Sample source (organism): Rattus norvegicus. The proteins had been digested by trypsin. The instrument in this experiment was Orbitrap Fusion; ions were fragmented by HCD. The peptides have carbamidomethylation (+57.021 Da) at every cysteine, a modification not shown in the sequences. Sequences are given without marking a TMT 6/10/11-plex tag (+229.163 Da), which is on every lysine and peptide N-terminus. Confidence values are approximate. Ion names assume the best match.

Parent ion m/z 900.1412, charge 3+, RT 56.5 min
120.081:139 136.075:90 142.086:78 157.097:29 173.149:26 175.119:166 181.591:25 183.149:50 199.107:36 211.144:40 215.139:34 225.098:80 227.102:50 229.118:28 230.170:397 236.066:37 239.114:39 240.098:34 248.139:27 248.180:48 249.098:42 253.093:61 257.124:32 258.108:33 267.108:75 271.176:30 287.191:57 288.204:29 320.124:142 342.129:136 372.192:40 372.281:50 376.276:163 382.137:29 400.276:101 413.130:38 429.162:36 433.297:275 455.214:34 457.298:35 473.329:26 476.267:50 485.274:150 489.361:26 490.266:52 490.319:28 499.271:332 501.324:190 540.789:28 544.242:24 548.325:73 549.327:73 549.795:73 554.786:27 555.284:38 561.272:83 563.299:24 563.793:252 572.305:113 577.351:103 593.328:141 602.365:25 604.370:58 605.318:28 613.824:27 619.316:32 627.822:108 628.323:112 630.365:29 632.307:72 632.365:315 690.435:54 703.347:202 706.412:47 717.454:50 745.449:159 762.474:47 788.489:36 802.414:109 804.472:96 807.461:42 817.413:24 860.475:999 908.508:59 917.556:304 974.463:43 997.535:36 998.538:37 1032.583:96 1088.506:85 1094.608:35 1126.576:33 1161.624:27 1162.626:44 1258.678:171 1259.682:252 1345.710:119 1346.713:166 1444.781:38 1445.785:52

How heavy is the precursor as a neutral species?
With 1.00728 as the proton mass, (m/z − 1.00728) × 3 = 2697.402 Da.

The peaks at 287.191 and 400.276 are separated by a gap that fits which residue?
Peak-to-peak difference 113.085; matches leucine or isoleucine (L/I), residue mass 113.084.

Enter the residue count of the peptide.
Residues: 22.

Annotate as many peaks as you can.
| m/z | ion |
|---|---|
| 175.119 | y1 |
| 288.204 | y2 |
| 804.472 | y7 |
| 917.556 | y8 |
| 1032.583 | y9 |
| 1161.624 | y10 |
| 1258.678 | y11 |
| 1345.710 | y12 |
| 1444.781 | y13 |
| 287.191 | b1 |
| 400.276 | b2 |
| 501.324 | b3 |
| 632.365 | b4 |
| 745.449 | b5 |
| 860.475 | b6 |
| 997.535 | b7 |
| 499.271 | b7(2+) |
| 1126.576 | b8 |
| 563.793 | b8(2+) |
| 627.822 | b9(2+) |
| 271.176 | y2-17 |
| 490.266 | b7-18(2+) |
| 554.786 | b8-18(2+) |
| 372.281 | a2 |
| 473.329 | a3 |
| 604.370 | a4 |
| 717.454 | a5 |
| 199.107 | int. PE-28 |
| 215.139 | int. LT |
| 225.098 | int. DH-28 |
| 227.102 | int. PE |
| 229.118 | int. LD |
| 239.114 | int. HE-28 |
| 240.098 | int. EQ-18 |
| 249.098 | int. HE-18 |
| 253.093 | int. DH |
| 257.124 | int. GAQ |
| 258.108 | int. EQ |
| 267.108 | int. HE |
| 342.129 | int. PED |
| 382.137 | int. DHE |
| 429.162 | int. SPED |
| 455.214 | int. PEDL |
| 120.081 | imm. F |
| 230.170 | whole tag |
| 628.323 | b9(2+) 13C |
| 998.538 | b7 13C |
| 1259.682 | y11 13C |
| 1346.713 | y12 13C |
| 1445.785 | y13 13C |

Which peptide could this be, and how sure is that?
GLTMLDHEQVSPEDLGAQFLIR
Confidence in the match: very strong

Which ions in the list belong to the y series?
y1, y2, y7, y8, y9, y10, y11, y12 and y13.